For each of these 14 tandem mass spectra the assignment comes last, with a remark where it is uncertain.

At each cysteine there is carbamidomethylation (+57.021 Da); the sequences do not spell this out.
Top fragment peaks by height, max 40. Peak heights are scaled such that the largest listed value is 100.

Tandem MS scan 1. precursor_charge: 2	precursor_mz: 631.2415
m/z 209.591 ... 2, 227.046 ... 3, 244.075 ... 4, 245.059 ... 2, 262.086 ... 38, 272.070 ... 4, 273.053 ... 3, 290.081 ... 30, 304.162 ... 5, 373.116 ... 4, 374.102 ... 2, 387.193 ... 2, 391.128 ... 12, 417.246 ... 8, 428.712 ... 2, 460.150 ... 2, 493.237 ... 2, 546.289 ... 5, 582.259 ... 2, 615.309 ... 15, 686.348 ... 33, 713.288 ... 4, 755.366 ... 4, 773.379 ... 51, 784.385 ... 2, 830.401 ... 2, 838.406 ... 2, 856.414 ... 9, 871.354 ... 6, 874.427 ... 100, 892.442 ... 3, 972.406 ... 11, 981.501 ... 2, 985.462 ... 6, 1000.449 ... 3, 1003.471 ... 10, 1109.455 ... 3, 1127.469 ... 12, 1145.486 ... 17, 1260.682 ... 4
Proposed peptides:
#1 CETSAS(+79.97)ELER	high
Modifications: phosphorylation on S6
Mass error: -0.7 ppm
Observed mass: 1260.468 Da
Annotated peaks:
262.086	a2
272.070	b2-H2O
290.081	b2
304.162	y2
373.116	b3-H2O
387.193	y7-H3PO4^2
391.128	b3
417.246	y3
460.150	b4-H2O
546.289	y4
582.259	precursor-H3PO4^2
615.309	y5-H3PO4
686.348	y6-H3PO4
713.288	y5
773.379	y7-H3PO4
871.354	y7
874.427	y8-H3PO4
972.406	y8
1003.471	y9-H3PO4

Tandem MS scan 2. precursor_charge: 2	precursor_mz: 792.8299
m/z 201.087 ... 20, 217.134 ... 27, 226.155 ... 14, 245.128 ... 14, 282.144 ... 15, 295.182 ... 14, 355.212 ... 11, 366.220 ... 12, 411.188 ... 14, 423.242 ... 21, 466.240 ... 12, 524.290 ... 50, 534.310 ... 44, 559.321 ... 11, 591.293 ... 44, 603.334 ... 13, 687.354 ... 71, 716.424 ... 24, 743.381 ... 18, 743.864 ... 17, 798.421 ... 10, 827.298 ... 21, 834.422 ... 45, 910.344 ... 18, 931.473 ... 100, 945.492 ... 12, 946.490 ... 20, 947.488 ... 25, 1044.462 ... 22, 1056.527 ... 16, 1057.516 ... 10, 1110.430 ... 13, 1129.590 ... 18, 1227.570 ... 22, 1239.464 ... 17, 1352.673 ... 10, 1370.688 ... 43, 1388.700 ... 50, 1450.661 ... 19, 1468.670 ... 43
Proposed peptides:
#1 KPFSVS(+79.97)ST(+79.97)PTMSR	very low
#2 KPFSVSS(+79.97)T(+79.97)PTMSR	very low
#3 KPFSVS(+79.97)S(+79.97)TPTMSR	very low
Observed mass: 1583.645 Da
Annotated peaks for the first candidate:
226.155	b2
245.128	y2-NH3
355.212	b3-H2O
559.321	b5
591.293	y5

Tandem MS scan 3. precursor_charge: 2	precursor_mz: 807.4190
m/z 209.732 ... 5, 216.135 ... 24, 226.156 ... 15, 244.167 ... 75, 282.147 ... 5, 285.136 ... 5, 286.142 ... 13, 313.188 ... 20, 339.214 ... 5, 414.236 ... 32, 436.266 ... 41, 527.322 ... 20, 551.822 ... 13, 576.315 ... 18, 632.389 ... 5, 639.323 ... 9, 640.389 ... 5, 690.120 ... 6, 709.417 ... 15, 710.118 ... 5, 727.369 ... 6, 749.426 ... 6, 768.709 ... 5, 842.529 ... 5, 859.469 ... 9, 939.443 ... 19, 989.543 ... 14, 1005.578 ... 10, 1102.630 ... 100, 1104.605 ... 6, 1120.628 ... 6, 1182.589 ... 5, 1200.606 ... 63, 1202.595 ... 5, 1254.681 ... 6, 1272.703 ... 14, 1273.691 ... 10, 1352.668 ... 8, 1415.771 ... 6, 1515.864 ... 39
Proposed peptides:
#1 TPSKPPAQLS(+79.97)PSVPK	fairly high
Modifications: phosphorylation on S10
Mass error: +0.5 ppm
Observed mass: 1612.823 Da
Annotated peaks:
216.135	internal SK
226.156	y2-H2O
244.167	y2
286.142	b3
313.188	internal PSK
414.236	b4
527.322	y5
551.822	y11-H3PO4^2
989.543	b10-H3PO4
1005.578	y10-H3PO4
1102.630	y11-H3PO4
1182.589	y11-H2O
1200.606	y11
1272.703	b13-H3PO4
1352.668	b13-H2O

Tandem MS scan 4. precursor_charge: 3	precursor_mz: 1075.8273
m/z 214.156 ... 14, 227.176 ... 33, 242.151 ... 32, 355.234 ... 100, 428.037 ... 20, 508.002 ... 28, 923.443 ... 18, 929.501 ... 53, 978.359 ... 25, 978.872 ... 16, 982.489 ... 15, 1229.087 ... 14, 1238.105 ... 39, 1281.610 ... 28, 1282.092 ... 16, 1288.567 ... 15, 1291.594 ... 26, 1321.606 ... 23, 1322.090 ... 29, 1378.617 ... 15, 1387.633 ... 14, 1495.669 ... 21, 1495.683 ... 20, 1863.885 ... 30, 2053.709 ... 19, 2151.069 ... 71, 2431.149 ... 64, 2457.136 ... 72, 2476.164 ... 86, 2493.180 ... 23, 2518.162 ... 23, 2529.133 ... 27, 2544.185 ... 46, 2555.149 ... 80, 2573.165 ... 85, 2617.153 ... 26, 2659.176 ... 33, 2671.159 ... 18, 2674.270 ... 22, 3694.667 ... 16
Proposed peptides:
#1 LLQIS(+79.97)PSSGTTVTS(+79.97)VVGFSCDGMRPEAIR	very low
#2 LLQIS(+79.97)PSSGTTVT(+79.97)SVVGFSCDGMRPEAIR	very low
#3 LLQIS(+79.97)PSS(+79.97)GTTVTSVVGFSCDGMRPEAIR	very low
#4 LLQIS(+79.97)PS(+79.97)SGTTVTSVVGFSCDGMRPEAIR	very low
Observed mass: 3224.460 Da
Annotated peaks for the first candidate:
227.176	b2
355.234	b3
929.501	y8
1291.594	y11
1495.683	y13
1863.885	y17-H3PO4
2493.180	y24-H3PO4
2573.165	y24-H2O

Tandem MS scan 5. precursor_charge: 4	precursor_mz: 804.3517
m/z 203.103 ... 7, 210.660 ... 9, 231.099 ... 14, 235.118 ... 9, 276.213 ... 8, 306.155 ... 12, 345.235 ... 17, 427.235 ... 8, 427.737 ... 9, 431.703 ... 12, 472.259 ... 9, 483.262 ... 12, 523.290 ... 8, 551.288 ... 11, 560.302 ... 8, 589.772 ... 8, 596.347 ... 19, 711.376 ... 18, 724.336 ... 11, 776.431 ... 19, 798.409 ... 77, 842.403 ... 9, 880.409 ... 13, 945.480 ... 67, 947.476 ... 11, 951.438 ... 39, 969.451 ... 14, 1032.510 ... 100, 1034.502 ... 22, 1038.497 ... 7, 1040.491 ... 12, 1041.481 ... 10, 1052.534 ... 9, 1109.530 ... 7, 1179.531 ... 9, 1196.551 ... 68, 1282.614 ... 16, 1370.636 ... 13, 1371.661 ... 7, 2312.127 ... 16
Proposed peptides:
#1 TEAS(+79.97)PESM(+15.99)LSPSHGSNPIEDPLEAETQHK	very low
#2 TEASPESM(+15.99)LS(+79.97)PSHGSNPIEDPLEAETQHK	very low
#3 TEASPESM(+15.99)LSPSHGS(+79.97)NPIEDPLEAETQHK	very low
#4 TEASPESM(+15.99)LSPS(+79.97)HGSNPIEDPLEAETQHK	very low
Observed mass: 3213.378 Da
Annotated peaks for the first candidate:
203.103	a2
231.099	b2
842.403	y7
951.438	y17^2
1034.502	y19-H2O^2
1052.534	y9

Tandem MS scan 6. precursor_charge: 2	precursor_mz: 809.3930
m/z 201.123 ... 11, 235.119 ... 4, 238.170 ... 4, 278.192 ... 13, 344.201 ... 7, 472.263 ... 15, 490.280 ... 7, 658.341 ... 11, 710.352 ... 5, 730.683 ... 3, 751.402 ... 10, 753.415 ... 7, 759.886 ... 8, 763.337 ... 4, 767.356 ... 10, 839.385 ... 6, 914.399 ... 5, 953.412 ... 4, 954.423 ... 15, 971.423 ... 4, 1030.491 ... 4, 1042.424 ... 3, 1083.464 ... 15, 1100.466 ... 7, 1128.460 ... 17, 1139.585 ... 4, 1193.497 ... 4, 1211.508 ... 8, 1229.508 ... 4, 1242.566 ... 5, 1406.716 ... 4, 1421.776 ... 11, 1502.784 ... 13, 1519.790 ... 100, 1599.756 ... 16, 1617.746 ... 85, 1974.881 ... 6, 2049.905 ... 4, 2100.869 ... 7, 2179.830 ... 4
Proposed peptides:
#1 ISQQHSIYIS(+79.97)PHK	medium
#2 ISQQHS(+79.97)IYISPHK	very low
Observed mass: 1616.771 Da
Annotated peaks for the first candidate:
201.123	b2
1139.585	b10-H3PO4
1406.716	y12-H3PO4

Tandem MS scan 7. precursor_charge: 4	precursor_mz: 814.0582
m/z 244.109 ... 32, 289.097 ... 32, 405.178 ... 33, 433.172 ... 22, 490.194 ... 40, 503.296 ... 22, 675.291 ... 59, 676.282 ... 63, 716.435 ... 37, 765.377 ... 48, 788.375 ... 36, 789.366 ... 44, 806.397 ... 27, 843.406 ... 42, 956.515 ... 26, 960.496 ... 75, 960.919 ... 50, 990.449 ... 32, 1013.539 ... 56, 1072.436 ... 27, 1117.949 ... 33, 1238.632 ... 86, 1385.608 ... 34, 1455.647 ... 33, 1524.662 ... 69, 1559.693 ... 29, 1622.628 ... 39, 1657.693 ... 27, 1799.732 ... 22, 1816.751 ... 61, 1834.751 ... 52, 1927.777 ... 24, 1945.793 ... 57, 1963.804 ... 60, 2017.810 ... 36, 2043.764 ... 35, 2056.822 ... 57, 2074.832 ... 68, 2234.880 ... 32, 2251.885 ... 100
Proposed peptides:
#1 QTGYGWICQECDS(+79.97)S(+79.97)SSKEDENEAERK	very low
#2 QTGYGWICQECDS(+79.97)SSS(+79.97)KEDENEAERK	very low
#3 QTGYGWICQECDS(+79.97)SS(+79.97)SKEDENEAERK	very low
#4 QTGYGWICQECDSS(+79.97)S(+79.97)SKEDENEAERK	very low
Observed mass: 3252.204 Da
Annotated peaks for the first candidate:
433.172	b4-NH3
490.194	b5-NH3
503.296	y4
675.291	b6-H2O
676.282	b6-NH3
788.375	b7-H2O
789.366	b7-NH3
806.397	b7
990.449	y8
1657.693	y14-H3PO4

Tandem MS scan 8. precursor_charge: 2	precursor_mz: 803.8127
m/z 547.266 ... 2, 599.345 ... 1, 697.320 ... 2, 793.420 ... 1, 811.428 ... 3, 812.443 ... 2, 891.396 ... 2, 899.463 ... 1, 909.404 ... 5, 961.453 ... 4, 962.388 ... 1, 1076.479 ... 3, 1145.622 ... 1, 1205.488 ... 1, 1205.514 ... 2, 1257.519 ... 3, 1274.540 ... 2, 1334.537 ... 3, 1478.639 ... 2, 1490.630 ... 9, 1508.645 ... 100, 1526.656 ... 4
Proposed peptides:
#1 SFS(+79.97)EDREEGWER	low
#2 S(+79.97)FSEDREEGWER	very low
Observed mass: 1605.611 Da
Annotated peaks for the first candidate:
547.266	y4
961.453	y7
962.388	b8-H3PO4
1076.479	y8
1205.488	b10-H3PO4
1205.514	y9
1274.540	y10-H3PO4
1334.537	b11-H3PO4

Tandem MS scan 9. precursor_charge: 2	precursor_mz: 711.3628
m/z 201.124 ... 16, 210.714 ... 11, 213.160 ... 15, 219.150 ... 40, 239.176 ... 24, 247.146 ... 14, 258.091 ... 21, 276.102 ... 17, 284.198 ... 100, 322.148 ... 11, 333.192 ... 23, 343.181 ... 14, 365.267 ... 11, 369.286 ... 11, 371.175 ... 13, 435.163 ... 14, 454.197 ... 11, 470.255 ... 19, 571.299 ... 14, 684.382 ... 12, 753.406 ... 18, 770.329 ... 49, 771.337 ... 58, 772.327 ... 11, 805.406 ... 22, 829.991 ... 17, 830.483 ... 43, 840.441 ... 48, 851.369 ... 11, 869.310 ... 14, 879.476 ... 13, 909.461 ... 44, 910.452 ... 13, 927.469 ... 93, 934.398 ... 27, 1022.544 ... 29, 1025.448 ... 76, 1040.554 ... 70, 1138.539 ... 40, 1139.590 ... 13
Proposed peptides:
#1 LAVLSSS(+79.97)LTHWK	fairly high
Modifications: phosphorylation on S7
Mass error: -0.4 ppm
Observed mass: 1420.711 Da
Annotated peaks:
201.124	internal LS
213.160	internal VL
284.198	b3
333.192	y2
470.255	y3
571.299	y4
684.382	y5
753.406	y6-H3PO4
840.441	y7-H3PO4
851.369	y6
927.469	y8-H3PO4
1025.448	y8
1040.554	y9-H3PO4
1138.539	y9

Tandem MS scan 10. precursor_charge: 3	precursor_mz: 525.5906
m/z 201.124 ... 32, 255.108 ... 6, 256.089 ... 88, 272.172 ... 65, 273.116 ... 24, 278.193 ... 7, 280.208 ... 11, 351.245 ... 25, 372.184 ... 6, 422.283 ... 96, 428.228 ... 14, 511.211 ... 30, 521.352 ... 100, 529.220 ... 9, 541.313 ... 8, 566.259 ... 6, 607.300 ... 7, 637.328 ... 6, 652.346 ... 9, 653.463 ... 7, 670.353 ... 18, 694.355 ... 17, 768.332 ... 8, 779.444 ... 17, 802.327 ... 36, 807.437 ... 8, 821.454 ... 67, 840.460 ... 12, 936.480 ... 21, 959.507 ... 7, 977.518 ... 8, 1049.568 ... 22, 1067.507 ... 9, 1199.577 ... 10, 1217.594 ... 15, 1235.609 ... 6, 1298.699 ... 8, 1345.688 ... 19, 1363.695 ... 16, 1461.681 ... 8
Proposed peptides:
#1 LKEEHGIELSS(+79.97)PR	fairly high
#2 LKEEHGIELS(+79.97)SPR	very low
Modifications: phosphorylation on S11
Mass error: -0.1 ppm
Observed mass: 1573.750 Da
Annotated peaks for the first candidate:
272.172	y2
428.228	y4-H3PO4
541.313	y5-H3PO4
637.328	b5
670.353	y6-H3PO4
694.355	b6
768.332	y6
779.444	a7
807.437	b7
840.460	y8-H3PO4
936.480	b8
977.518	y9-H3PO4
1049.568	b9
1235.609	y11-H3PO4
1363.695	y12-H3PO4
1461.681	y12

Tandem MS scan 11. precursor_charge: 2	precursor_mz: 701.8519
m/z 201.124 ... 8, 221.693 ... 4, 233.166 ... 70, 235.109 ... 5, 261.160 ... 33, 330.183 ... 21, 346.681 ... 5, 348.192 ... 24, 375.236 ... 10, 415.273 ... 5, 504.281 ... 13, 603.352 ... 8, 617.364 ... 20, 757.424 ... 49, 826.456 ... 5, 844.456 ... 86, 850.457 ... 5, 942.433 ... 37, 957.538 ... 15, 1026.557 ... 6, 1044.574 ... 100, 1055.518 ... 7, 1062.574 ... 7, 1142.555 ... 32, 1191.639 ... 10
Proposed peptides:
#1 IFSLSGT(+79.97)LETVR	high
Modifications: phosphorylation on T7
Mass error: -0.9 ppm
Observed mass: 1401.689 Da
Annotated peaks:
201.124	internal SL
233.166	a2
235.109	internal FS
261.160	b2
330.183	b3-H2O
348.192	b3
375.236	y3
504.281	y4
617.364	y5
757.424	y7-H3PO4
844.456	y8-H3PO4
942.433	y8
957.538	y9-H3PO4
1044.574	y10-H3PO4
1055.518	y9
1142.555	y10
1191.639	y11-H3PO4

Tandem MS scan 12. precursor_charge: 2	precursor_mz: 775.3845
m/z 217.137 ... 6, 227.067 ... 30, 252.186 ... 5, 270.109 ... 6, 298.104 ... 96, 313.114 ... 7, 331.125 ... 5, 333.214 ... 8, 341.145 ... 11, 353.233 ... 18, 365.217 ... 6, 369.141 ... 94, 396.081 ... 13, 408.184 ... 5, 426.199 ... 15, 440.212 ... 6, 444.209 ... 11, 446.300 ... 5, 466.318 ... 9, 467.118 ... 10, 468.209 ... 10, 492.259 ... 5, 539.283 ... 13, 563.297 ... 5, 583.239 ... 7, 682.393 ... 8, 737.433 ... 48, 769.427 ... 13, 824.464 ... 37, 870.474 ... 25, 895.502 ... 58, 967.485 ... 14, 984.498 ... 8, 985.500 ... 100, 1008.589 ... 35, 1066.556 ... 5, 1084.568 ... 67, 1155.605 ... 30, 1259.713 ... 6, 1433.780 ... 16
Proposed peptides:
#1 SSSS(+79.97)LLASPGHISVK	low
#2 S(+79.97)SSSLLASPGHISVK	very low
#3 SSS(+79.97)SLLASPGHISVK	very low
#4 SS(+79.97)SSLLASPGHISVK	very low
Observed mass: 1548.754 Da
Annotated peaks for the first candidate:
331.125	b4-H3PO4
333.214	y3
444.209	b5-H3PO4
446.300	y4
492.259	internal PGHIS
737.433	y7
824.464	y8
895.502	y9
1008.589	y10

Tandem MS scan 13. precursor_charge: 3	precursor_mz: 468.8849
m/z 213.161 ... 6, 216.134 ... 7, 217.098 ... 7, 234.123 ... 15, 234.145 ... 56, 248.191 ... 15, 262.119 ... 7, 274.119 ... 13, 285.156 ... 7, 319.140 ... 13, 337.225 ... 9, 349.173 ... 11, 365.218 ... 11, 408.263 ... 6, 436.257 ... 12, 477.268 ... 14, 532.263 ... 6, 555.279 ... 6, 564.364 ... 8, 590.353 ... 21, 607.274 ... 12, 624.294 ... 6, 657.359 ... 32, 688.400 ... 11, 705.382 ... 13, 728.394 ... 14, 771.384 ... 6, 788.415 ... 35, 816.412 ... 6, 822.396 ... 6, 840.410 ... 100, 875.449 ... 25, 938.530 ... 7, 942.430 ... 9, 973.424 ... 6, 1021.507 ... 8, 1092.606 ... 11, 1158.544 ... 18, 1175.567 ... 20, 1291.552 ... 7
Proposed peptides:
#1 IGNFST(+79.97)DIKDSK	medium
#2 IGNFS(+79.97)TDIKDSK	very low
Observed mass: 1403.633 Da
Annotated peaks for the first candidate:
216.134	y2-H2O
234.145	y2
285.156	b3
319.140	internal GNF
349.173	y3
477.268	y4
590.353	y5
705.382	y6
788.415	y7-H3PO4
875.449	y8-H3PO4
973.424	y8
1291.552	y11

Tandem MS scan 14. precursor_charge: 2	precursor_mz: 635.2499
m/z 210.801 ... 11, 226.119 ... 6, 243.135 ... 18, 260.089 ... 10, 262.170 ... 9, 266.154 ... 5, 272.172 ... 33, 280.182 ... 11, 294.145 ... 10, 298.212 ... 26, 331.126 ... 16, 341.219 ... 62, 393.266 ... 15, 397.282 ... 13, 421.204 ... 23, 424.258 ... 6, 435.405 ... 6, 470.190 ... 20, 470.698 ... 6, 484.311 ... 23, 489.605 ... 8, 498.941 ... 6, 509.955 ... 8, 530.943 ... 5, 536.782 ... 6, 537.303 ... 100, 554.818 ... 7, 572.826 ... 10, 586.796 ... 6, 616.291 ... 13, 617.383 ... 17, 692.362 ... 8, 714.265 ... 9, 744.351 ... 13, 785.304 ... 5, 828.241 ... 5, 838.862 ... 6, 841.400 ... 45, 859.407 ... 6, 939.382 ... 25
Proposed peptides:
#1 ASGDPGASGMS(+79.97)PR	medium
#2 ASGDPGAS(+79.97)GMSPR	very low
Observed mass: 1268.485 Da
Annotated peaks for the first candidate:
226.119	internal PGA
260.089	internal SGD
272.172	y2
331.126	b4
421.204	y9-H3PO4^2
470.190	y9^2
616.291	y6-H3PO4
714.265	y6
744.351	y8-H3PO4
785.304	y7
841.400	y9-H3PO4
939.382	y9

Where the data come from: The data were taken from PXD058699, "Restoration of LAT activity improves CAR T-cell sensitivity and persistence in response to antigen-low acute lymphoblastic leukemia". Derived from Homo sapiens. The study asks why CD22BBz CAR T-cells respond poorly to antigen-low leukemia, using SILAC phosphoproteomics. CD22BBz CAR Jurkat cells were co-incubated for 15 minutes with NALM6 cells expressing wild-type or low CD22. Heavy and light CAR-Jurkat cells were mixed per replicate, with label-flip in two of four replicates. Enzyme: trypsin. These spectra were measured on Q Exactive HF-X. Peaks come from MaxQuant's processed lists, in which most multiply charged fragments are given as 1+.